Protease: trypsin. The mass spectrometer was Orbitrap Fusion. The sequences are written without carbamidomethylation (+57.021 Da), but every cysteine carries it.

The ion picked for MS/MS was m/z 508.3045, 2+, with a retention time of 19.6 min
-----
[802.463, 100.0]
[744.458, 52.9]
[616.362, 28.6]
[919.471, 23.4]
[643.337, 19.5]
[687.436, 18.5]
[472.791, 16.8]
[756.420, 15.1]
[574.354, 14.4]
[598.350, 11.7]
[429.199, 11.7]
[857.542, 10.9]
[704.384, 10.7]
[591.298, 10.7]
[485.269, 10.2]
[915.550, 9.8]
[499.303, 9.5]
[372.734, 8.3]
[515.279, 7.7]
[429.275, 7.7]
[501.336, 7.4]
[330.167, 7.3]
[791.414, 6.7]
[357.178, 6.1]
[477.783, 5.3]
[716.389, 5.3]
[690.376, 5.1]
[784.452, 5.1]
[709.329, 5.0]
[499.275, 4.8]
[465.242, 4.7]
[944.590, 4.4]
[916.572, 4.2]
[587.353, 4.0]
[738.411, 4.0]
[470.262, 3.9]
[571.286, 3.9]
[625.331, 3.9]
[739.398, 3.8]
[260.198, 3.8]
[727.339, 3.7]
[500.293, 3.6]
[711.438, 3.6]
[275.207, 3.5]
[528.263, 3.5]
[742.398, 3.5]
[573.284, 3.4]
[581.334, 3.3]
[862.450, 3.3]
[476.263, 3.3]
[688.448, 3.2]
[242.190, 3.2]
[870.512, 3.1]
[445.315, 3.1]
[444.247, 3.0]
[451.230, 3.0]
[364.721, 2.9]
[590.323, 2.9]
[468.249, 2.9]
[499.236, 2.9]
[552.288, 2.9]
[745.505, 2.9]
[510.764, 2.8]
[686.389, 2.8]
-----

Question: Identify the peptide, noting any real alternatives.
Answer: ASIKDQLLK [strong, 90%]

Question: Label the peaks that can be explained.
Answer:
mz,ion
260.198,y2
357.178,internal-DQL
372.734,y6(2+)
429.275,y7(2+)
444.247,internal-SIKD
470.262,internal-DQLL
472.791,y8(2+)
485.269,internal-IKDQ
499.303,prec-H2O(2+)
501.336,y4
515.279,b5
598.350,y5-H2O
616.362,y5
625.331,b6-H2O
643.337,b6
738.411,b7-H2O
739.398,b7-NH3
744.458,y6
756.420,b7
857.542,y7
Probable co-eluting peptide: TLDLEAVKK (2+), giving y2 275.207, b3 330.167, y4 445.315, y5 574.354, y6 687.436, b7 742.398, y7 802.463, y8 915.550